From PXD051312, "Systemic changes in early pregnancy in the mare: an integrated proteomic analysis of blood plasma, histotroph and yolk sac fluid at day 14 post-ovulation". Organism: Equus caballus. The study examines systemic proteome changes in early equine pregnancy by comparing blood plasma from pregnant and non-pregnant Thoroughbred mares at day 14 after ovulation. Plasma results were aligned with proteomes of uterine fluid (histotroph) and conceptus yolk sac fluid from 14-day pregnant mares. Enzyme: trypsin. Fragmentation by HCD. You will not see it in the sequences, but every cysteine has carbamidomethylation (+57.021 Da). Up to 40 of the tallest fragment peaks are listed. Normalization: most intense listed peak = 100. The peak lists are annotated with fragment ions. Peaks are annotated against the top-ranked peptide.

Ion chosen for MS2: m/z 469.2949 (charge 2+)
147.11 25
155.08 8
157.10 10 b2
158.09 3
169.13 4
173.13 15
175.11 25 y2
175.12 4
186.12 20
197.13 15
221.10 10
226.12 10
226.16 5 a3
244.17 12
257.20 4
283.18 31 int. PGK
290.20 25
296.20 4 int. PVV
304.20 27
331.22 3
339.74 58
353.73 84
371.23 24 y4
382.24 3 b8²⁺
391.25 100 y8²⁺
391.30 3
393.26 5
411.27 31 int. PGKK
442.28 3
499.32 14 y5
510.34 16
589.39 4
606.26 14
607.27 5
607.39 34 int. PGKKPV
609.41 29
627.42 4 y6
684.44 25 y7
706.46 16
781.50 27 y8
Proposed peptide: GVPGKKPVVG
P(correct): 99%
PTMs: none
Molecular formula: C43H76N12O11
Monoisotopic mass: 936.5757 Da
Error: -0.4 ppm
Share of listed intensity explained: 44%
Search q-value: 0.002
Termini: one end was not made by the enzyme